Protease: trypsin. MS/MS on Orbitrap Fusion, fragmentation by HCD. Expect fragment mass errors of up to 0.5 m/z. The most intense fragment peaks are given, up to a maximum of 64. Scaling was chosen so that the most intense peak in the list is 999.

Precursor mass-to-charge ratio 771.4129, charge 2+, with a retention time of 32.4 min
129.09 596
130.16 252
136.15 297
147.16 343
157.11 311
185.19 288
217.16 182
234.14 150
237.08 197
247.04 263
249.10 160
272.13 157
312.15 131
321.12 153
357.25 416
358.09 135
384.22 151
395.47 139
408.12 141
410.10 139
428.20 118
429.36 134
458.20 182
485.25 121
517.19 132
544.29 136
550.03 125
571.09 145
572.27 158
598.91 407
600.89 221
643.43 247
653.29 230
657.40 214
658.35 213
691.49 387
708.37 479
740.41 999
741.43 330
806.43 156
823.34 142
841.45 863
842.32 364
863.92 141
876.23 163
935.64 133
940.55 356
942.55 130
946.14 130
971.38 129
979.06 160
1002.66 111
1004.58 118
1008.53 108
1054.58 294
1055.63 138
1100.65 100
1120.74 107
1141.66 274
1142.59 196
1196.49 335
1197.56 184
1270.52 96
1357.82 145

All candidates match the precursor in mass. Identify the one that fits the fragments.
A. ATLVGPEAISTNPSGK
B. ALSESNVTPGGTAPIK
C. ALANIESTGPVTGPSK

Answer: B

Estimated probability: 0.99
Annotation: {"y8": 740.41, "y9": 841.45, "y1-H2O": 129.09, "y3": 357.25, "y9 M+1": 842.32, "y10": 940.55, "y1": 147.16, "y8 M+1": 741.43, "a2": 157.11, "y11": 1054.58, "b2": 185.19, "y12": 1141.66, "y7": 643.43, "y12 M+1": 1142.59, "b3": 272.13, "y14": 1357.82, "y11 M+1": 1055.63, "y3 M+1": 358.09, "y4": 428.20, "y13": 1270.52}